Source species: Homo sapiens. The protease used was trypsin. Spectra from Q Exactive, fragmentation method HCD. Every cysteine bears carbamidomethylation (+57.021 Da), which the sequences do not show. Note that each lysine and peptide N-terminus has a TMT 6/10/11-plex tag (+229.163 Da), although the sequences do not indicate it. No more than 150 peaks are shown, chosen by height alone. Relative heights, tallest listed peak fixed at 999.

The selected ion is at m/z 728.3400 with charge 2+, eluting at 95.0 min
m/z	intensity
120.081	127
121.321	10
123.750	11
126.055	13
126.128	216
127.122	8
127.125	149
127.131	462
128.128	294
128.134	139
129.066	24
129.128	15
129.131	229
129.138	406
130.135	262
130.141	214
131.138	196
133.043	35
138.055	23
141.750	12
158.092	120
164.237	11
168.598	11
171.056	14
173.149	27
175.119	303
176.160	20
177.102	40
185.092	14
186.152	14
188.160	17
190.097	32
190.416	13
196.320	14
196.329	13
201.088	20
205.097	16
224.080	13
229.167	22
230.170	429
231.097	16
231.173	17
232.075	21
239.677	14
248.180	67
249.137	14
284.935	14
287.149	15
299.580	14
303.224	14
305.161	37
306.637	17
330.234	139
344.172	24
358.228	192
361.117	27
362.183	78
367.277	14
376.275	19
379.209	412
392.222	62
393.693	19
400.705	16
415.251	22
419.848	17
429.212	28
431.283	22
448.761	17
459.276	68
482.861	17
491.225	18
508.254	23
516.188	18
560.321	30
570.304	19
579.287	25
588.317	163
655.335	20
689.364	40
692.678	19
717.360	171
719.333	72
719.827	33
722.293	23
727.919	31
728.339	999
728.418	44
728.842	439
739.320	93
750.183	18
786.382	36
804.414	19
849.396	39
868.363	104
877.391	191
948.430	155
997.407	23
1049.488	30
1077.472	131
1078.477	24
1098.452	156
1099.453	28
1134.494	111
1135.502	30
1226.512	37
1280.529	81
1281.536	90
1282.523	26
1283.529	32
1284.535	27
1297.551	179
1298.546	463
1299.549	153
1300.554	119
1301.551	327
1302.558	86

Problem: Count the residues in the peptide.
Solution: A total of 10 residues.

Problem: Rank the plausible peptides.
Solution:
* QTEECAEGFR, confident, 99%

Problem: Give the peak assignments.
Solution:
y1	175.119
y3	379.209
y4	508.254
y5	579.287
y6	739.320
y7	868.363
y8	997.407
y9	1098.452
b1	358.228
b2	459.276
b3	588.317
b4	717.360
b5	877.391
b6	948.430
b7	1077.472
b8	1134.494
y1-17	158.092
y2-17	305.161
y3-17	362.183
y4-17	491.225
y6-17	722.293
b3-18	570.304
a1	330.234
a2	431.283
a3	560.321
a4	689.364
a5	849.396
parent-18^2	719.333
parent^2	728.339
int. GF-28	177.102
int. AE	201.088
int. GF	205.097
int. TE	231.097
int. CA	232.075
int. ECA	361.117
F immonium	120.081
C(cam) immonium	133.043
whole tag	230.170
reporter	126.128
reporter	127.122
reporter	127.125
reporter	127.131
reporter	128.128
reporter	128.134
reporter	129.128
reporter	129.131
reporter	129.138
reporter	130.135
reporter	130.141
reporter	131.138
whole tag 13C	231.173
parent^2 13C	728.842
b7 13C	1078.477
y9 13C	1099.453
b8 13C	1135.502

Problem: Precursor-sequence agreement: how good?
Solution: -0.6 ppm, based on a calculated m/z of 728.3404.

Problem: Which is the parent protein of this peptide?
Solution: L-fucose kinase (FCSK, Q8N0W3), residues 966 to 975.